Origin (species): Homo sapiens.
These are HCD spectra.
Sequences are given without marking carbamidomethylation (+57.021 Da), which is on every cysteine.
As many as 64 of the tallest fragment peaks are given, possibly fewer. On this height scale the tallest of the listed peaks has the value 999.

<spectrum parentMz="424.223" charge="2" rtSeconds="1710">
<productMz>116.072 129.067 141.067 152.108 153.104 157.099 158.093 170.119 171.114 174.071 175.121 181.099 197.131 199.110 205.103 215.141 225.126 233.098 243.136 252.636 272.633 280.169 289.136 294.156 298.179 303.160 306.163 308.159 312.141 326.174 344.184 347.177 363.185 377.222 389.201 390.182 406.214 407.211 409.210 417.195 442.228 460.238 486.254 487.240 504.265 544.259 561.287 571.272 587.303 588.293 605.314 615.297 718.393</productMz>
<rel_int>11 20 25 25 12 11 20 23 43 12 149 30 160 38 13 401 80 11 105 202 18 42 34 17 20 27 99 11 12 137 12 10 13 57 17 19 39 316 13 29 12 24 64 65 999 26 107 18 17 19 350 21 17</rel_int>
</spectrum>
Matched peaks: y1 +R 175.121 | y2 +M 306.163 | y3 +T 407.211 | y4 +P 504.265 | y4(2+) 252.636 | y5 +T 605.314 | y5(2+) 303.160 | y6 +L 718.393 | b2 +EL 243.136 | b3 +T 344.184 | y1-17 158.093 | y2-17 289.136 | y3-18 389.201 | y3-17 390.182 | y4-18 486.254 | y4-17 487.240 | y5-18 587.303 | y5-18(2+) 294.156 | b2-18 225.126 | b3-18 326.174 | a2 215.141 | int(TP-28) 171.114 | int(TP-18) 181.099 | int(TP) 199.110 | int(TM-28) 205.103 | int(TM) 233.098
Proposed sequence: ELTPTMR
Match probability: 99%
Molecular formula: C35H62N10O12S | Bond coverage: 6 of 6 | Taxon: Homo sapiens | Measured neutral mass: 846.431 Da | Order not fixed by the main ion series: none